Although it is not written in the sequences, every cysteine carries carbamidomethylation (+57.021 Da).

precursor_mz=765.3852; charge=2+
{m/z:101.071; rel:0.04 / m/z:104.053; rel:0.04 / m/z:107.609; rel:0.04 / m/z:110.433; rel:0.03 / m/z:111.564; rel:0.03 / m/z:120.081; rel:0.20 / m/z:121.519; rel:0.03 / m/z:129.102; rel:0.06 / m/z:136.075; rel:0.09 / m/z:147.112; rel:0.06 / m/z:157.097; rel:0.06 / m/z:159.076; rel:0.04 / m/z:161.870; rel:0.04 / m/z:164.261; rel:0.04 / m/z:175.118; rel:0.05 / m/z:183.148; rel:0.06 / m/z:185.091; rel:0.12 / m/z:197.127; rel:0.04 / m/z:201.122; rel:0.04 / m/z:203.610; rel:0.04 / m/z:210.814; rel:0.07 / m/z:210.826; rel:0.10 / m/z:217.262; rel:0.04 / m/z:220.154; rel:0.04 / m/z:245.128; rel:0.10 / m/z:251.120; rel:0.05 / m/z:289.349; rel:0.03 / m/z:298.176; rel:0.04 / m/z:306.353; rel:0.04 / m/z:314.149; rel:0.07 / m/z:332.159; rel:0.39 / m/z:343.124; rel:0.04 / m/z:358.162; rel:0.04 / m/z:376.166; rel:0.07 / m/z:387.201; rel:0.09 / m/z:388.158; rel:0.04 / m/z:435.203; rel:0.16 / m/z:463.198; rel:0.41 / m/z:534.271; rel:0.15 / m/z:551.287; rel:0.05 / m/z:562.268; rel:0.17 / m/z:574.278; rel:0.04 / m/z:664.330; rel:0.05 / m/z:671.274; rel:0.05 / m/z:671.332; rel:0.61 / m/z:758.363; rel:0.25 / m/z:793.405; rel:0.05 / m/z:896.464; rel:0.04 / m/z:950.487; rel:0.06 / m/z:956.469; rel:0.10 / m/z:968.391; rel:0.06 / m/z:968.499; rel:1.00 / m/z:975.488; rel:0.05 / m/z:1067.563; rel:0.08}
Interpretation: SPFMVPISPPGDASK (near certain)
Formula: C69H108N16O21S
Monoisotopic mass: 1528.7596 Da
Error: -2.4 ppm
Intensity explained: 74%
Order not fixed by the main ion series: S1-P2, P6-I7, P10-S14
Peak identities:
{m/z:101.071; rel:0.04; assignment:unassigned / m/z:104.053; rel:0.04; assignment:immonium M / m/z:107.609; rel:0.04; assignment:unassigned / m/z:110.433; rel:0.03; assignment:unassigned / m/z:111.564; rel:0.03; assignment:unassigned / m/z:120.081; rel:0.20; assignment:immonium F / m/z:121.519; rel:0.03; assignment:unassigned / m/z:129.102; rel:0.06; assignment:y1-H2O / m/z:136.075; rel:0.09; assignment:unassigned / m/z:147.112; rel:0.06; assignment:y1 / m/z:157.097; rel:0.06; assignment:a2 / m/z:159.076; rel:0.04; assignment:AS internal / m/z:161.870; rel:0.04; assignment:unassigned / m/z:164.261; rel:0.04; assignment:unassigned / m/z:175.118; rel:0.05; assignment:unassigned / m/z:183.148; rel:0.06; assignment:unassigned / m/z:185.091; rel:0.12; assignment:b2 / m/z:197.127; rel:0.04; assignment:VP internal / m/z:201.122; rel:0.04; assignment:IS internal / m/z:203.610; rel:0.04; assignment:unassigned / m/z:210.814; rel:0.07; assignment:unassigned / m/z:210.826; rel:0.10; assignment:unassigned / m/z:217.262; rel:0.04; assignment:unassigned / m/z:220.154; rel:0.04; assignment:unassigned / m/z:245.128; rel:0.10; assignment:PF internal / m/z:251.120; rel:0.05; assignment:unassigned / m/z:289.349; rel:0.03; assignment:unassigned / m/z:298.176; rel:0.04; assignment:PIS internal / m/z:306.353; rel:0.04; assignment:unassigned / m/z:314.149; rel:0.07; assignment:b3-H2O / m/z:332.159; rel:0.39; assignment:b3 / m/z:343.124; rel:0.04; assignment:unassigned / m/z:358.162; rel:0.04; assignment:unassigned / m/z:376.166; rel:0.07; assignment:PFM internal / m/z:387.201; rel:0.09; assignment:unassigned / m/z:388.158; rel:0.04; assignment:unassigned / m/z:435.203; rel:0.16; assignment:a4 / m/z:463.198; rel:0.41; assignment:b4 / m/z:534.271; rel:0.15; assignment:a5 / m/z:551.287; rel:0.05; assignment:unassigned / m/z:562.268; rel:0.17; assignment:b5 / m/z:574.278; rel:0.04; assignment:y6 / m/z:664.330; rel:0.05; assignment:y13-H2O^2+ / m/z:671.274; rel:0.05; assignment:unassigned / m/z:671.332; rel:0.61; assignment:y7 / m/z:758.363; rel:0.25; assignment:y8 / m/z:793.405; rel:0.05; assignment:unassigned / m/z:896.464; rel:0.04; assignment:unassigned / m/z:950.487; rel:0.06; assignment:y10-H2O / m/z:956.469; rel:0.10; assignment:unassigned / m/z:968.391; rel:0.06; assignment:unassigned / m/z:968.499; rel:1.00; assignment:y10 / m/z:975.488; rel:0.05; assignment:unassigned / m/z:1067.563; rel:0.08; assignment:y11}

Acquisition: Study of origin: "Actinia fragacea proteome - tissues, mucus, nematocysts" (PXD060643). Sample organism: Actinia fragacea. Proteins were digested with trypsin. Instrument: Q Exactive HF, HCD.